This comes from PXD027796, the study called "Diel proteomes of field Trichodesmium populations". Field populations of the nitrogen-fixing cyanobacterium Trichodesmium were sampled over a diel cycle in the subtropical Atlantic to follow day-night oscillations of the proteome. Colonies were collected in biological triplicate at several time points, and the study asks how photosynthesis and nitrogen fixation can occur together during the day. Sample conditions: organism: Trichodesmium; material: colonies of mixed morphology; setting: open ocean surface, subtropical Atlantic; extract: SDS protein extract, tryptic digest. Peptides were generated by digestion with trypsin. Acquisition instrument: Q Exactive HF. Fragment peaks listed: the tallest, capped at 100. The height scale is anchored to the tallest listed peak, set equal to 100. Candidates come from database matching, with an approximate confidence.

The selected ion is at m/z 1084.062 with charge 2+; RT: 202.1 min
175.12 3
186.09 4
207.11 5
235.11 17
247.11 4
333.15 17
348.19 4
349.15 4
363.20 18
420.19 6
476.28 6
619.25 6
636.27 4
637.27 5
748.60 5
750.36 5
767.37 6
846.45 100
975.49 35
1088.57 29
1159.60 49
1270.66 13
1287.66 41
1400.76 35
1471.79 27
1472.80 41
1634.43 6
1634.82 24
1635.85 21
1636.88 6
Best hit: ISFGQYALQALEPSWITSR - near certain
Mods: none; Matched intensity: 85%; Bond coverage: 11 of 18; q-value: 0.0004; Order not shown by the fragments: I1-F3, G4-Y6, P13-W15, T17-S18
Ion assignments: 175.12 y(1) | 186.09 internal GQ | 207.11 internal SF-28 | 235.11 internal SF | 333.15 internal FGQ | 348.19 b(3) | 349.15 internal GQY | 363.20 y(3) | 420.19 internal SFGQ | 476.28 y(4) | 750.36 b(7)-17 | 767.37 b(7) | 846.45 y(7) | 975.49 y(8) | 1088.57 y(9) | 1159.60 y(10) | 1270.66 y(11)-17 | 1287.66 y(11) | 1400.76 y(12) | 1471.79 y(13) | 1472.80 y(13) isotope